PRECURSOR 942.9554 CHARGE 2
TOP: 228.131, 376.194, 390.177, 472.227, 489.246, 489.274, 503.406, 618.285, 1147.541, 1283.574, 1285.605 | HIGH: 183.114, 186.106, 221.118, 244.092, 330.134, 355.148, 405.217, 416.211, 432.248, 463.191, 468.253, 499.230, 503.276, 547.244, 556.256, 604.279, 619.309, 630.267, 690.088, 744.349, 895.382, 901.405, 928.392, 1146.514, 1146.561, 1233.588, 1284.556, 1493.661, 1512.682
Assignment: FNQVLHDIGENEGGIDK
ID confidence: 0.90
Mass error: -2.7 ppm
Backbone bonds with an ion: 6 of 16
From protein: 1,4-alpha-glucan branching enzyme (Gbe1, A0A0G2JTB2)
Residues: 52-68
Neutral mass: 1883.896 Da
Order not shown by the fragments: F1-Q3, D7-E12, G14-K17
Assignments: 432.248 = y4, 489.274 = y5, 1146.514 = y11, 1283.574 = y12, 390.177 = b3, 489.246 = b4, 901.405 = y9-NH3, 472.227 = b4-NH3, 1493.661 = b14-NH3, 244.092 = int(EGG)

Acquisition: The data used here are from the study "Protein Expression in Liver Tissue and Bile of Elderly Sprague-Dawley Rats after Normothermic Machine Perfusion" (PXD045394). The sample was sourced from Rattus norvegicus. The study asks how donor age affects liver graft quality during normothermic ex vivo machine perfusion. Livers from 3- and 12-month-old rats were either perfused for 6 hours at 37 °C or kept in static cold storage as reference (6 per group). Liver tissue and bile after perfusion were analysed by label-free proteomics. Sample details: strain: Sprague-Dawley; material: liver tissue. The sample was digested using trypsin. Mass spectrometer: impact II.